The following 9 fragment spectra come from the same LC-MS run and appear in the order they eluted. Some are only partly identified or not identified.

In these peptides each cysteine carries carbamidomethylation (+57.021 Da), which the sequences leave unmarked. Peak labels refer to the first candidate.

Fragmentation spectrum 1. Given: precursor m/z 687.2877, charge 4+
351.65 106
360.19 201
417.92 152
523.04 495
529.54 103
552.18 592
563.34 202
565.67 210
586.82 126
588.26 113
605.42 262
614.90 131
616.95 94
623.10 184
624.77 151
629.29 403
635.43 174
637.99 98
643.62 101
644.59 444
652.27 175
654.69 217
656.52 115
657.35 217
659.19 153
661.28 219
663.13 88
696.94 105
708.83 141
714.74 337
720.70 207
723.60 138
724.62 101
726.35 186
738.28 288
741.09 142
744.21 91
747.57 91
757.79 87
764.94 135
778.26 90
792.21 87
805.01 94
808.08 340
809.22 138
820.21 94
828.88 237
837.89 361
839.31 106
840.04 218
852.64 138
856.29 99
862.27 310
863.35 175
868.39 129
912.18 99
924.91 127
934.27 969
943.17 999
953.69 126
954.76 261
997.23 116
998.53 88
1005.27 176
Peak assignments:
552.18: y4
738.28: y6
839.31: y7
837.89: y14++
943.17: y16++
629.29: y16+++
714.74: y18+++
605.42: b5
862.27: b7
954.76: b16++
1005.27: b17++
588.26: b5-NH3
840.04: b14++ or y21+++
863.35: b7 M+1
Rank 1: KTTCNPCPLGYKEEN[Deamidated]NTGECCGR, 50%; KTTCNPCPLGYKEENN[Deamidated]TGECCGR, 35%
Positional isomers that this scan does not fully resolve.
Protein match: von Willebrand factor (VWF, P04275) | Residues: 2621-2643

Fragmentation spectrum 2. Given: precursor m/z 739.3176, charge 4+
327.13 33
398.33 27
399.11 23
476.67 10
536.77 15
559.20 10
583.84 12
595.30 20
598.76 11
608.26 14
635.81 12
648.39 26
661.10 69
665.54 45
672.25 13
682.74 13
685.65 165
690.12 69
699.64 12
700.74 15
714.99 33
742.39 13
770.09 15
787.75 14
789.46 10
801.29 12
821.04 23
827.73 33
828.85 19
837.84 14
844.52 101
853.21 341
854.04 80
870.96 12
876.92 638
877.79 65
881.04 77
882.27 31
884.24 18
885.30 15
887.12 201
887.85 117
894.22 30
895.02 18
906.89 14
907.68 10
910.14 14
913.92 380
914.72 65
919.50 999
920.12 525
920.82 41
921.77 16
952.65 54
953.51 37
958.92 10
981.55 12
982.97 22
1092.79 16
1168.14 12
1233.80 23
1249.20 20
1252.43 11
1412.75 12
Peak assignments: none made
Rank 1: not identified

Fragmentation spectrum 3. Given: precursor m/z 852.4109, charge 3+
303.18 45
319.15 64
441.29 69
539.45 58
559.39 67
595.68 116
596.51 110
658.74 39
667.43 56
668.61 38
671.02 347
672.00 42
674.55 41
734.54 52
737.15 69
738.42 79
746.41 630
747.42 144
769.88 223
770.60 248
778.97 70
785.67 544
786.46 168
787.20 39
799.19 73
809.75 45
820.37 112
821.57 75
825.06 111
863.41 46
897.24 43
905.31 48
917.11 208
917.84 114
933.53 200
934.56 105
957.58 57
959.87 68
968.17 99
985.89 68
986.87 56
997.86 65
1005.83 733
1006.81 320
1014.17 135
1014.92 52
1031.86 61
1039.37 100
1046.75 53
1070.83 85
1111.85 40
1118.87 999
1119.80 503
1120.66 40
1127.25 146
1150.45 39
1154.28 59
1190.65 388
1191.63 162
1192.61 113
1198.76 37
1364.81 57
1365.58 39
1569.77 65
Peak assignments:
303.18: y2
933.53: y8
1190.65: y10
737.15: y13++
1569.77: y14
785.67: y14++
957.58: y17++
1005.83: y18++
671.02: y18+++
1070.83: y19++
1118.87: y20++
746.41: y20+++
319.15: b3
1127.25: b21++
674.55: b13-H2O++
595.68: y10++ or y4
934.56: y8 M+1
1191.63: y10 M+1
Rank 1: CSAPEPSQ[Deamidated]KPPGKPCPGLAYEQR, 45%; CSAPEPSQKPPGKPCPGLAYEQR at M+1, 35%; CSAPEPSQKPPGKPCPGLAYEQ[Deamidated]R, 10%
Protein match: Properdin (CFP, P27918) | Residues: 224-246

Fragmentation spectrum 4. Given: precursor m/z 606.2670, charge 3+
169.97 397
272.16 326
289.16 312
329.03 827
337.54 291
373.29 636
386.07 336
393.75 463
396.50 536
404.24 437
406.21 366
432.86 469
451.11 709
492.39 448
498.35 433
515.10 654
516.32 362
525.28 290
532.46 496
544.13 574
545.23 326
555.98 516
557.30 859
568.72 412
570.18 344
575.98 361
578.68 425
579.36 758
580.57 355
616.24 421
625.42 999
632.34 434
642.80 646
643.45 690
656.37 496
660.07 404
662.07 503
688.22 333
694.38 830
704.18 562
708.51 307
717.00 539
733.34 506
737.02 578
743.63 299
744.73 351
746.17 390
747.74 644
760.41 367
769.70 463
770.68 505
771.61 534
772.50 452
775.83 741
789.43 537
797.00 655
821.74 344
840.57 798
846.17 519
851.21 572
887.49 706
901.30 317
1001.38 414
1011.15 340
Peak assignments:
498.35: y3
656.37: y5
771.61: y6
797.00: y13++
840.57: y14++
643.45: b6
Rank 1: HSFTAVCQDDGTWHR, 99%
Molecular formula: C77H109N25O25S | Protein match: Complement C1r subcomponent (C1R, P00736) | Residues: 352-366 | Order taken from the database: F3-V6, C7-D9, G11-T12, W13-R15

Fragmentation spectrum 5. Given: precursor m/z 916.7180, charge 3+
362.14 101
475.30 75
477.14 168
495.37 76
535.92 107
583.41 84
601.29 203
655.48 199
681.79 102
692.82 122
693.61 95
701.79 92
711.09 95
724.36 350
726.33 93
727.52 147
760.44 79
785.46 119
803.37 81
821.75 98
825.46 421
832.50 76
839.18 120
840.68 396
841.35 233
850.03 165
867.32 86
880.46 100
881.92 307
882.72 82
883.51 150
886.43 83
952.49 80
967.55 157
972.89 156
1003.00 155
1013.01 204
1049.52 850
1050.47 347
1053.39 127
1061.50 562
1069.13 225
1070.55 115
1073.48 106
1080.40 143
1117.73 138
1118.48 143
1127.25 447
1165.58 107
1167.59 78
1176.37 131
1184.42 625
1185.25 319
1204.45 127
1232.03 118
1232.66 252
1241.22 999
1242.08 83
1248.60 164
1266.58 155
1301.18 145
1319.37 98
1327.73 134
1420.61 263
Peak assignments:
724.36: y6
839.18: y7
952.49: y8
1049.52: y9
701.79: y12++
825.46: y14++
881.92: y15++
1061.50: y18++
1127.25: y19++
1184.42: y20++
1241.22: y21++
495.37: b4
850.03: b14++
362.14: b3-H2O
1080.40: b9-H2O
1167.59: b10-H2O
886.43: a7
1070.55: a9
1050.47: y9 M+1
Rank 1: EHLDMCQALSCHTDPLDQSSCSR at M+1, 99%
Molecular formula: C107H171N35O42S4 | Protein match: A disintegrin and metalloproteinase with thrombospondin motifs 13 (ADAMTS13, Q76LX8) | Residues: 327-349 | Order taken from the database: E1-H2, C6-A8, S10-C11, H12-D14, Q18-R23

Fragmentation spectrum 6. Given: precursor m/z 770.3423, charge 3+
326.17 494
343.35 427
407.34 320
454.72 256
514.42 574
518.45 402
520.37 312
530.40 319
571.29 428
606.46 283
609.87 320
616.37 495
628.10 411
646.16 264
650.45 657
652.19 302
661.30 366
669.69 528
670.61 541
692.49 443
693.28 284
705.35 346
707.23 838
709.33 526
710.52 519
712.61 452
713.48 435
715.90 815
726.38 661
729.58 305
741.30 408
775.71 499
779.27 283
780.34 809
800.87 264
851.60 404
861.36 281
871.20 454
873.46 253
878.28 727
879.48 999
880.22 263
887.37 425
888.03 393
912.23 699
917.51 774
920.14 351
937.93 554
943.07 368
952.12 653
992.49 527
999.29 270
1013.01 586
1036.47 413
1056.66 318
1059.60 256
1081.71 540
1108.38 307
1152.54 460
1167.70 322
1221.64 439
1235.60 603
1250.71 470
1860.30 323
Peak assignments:
407.34: y3
780.34: y6
879.48: y7
992.49: y8
1152.54: y9
800.87: y13++
709.33: b7
715.90: b13++
887.37: b16++
952.12: b17++
861.36: y7-H2O
Rank 1: AHGEGQEFSITCLVDEEEMK, 99%
Molecular formula: C96H149N25O37S2 | Protein match: Inter-alpha-trypsin inhibitor heavy chain H1 (ITIH1, P19827) | Residues: 529-548 | Order taken from the database: A1-E7, F8-T11, D15-E16, E18-K20

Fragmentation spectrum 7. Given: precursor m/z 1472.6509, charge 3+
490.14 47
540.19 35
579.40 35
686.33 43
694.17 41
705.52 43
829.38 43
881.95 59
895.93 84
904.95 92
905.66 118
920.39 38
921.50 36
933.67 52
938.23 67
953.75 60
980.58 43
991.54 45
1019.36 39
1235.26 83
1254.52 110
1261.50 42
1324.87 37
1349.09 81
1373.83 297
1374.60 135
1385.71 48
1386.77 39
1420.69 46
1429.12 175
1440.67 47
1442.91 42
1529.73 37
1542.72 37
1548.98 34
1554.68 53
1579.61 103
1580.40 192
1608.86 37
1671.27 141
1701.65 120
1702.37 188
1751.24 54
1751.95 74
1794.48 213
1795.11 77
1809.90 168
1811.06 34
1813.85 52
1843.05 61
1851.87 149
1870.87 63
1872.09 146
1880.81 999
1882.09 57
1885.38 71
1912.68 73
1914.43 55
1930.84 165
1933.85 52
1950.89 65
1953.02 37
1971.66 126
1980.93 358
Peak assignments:
1349.09: y11
1548.98: y13
1373.83: y23++
1795.11: y31++
1851.87: y32++
1235.26: y32+++
1429.12: b14
1671.27: b16
1971.66: y35-H2O++
1751.24: b17-NH3
Rank 1: EEVVTVGNSVN[Deamidated]EGLNQPTDDSCFDPYTVSHYAVGDEWER, 35%; EEVVTVGNSVNEGLN[Deamidated]QPTDDSCFDPYTVSHYAVGDEWER, 20%; EEVVTVGN[Deamidated]SVNEGLNQPTDDSCFDPYTVSHYAVGDEWER, 15%; EEVVTVGNSVNEGLNQPTDDSCFDPYTVSHYAVGDEWER at M+1, 10%

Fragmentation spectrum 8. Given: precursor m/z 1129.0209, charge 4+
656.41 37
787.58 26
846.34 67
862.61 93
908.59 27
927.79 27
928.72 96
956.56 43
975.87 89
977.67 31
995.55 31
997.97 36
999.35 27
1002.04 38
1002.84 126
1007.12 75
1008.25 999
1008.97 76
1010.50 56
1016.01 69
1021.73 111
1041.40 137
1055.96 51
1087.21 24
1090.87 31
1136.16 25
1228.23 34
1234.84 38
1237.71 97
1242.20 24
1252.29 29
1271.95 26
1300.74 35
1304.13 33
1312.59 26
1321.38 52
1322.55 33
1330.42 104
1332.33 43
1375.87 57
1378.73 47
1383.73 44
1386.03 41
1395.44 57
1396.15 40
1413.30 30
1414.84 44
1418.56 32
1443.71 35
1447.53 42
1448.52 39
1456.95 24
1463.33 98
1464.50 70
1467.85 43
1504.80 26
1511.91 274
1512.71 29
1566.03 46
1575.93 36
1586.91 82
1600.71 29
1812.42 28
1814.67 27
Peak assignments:
656.41: y6
1383.73: y12
1330.42: y23++
846.34: b7
1586.91: b14
862.61: b15++
1242.20: b21++
1511.91: y26-H2O++
1008.25: y26-H2O+++
Rank 1: [Formyl]-RDTANLFPQTSLTLHMWPDTEGTFNVECLTTDHYTGGMK, 35%

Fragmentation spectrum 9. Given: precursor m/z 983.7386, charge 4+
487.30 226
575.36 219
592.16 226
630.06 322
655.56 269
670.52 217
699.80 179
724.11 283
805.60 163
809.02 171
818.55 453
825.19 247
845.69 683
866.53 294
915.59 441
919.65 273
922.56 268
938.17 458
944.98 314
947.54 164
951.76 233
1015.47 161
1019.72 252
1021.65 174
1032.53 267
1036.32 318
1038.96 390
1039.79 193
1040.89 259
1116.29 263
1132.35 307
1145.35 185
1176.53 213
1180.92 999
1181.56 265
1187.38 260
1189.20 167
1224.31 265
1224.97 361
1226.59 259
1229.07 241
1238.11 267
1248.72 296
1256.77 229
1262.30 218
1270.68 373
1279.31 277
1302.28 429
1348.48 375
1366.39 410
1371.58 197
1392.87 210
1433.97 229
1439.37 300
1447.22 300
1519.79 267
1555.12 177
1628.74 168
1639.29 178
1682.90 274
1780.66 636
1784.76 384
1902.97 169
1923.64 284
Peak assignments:
655.56: y6
818.55: y7
866.53: y15++
1132.35: y20++
1180.92: y21++
1447.22: y25++
1229.07: b23++
Rank 1: GGASEHITTLAYQELPTADLMQEWGDAVQYNPAIIK at M+1, 60%

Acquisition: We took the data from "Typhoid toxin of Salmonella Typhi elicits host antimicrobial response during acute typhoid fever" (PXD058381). Derived from Homo sapiens. Proteins were digested with trypsin. Acquired on LTQ Orbitrap Elite with CID. MS2 resolution: low (0.5 m/z tolerance).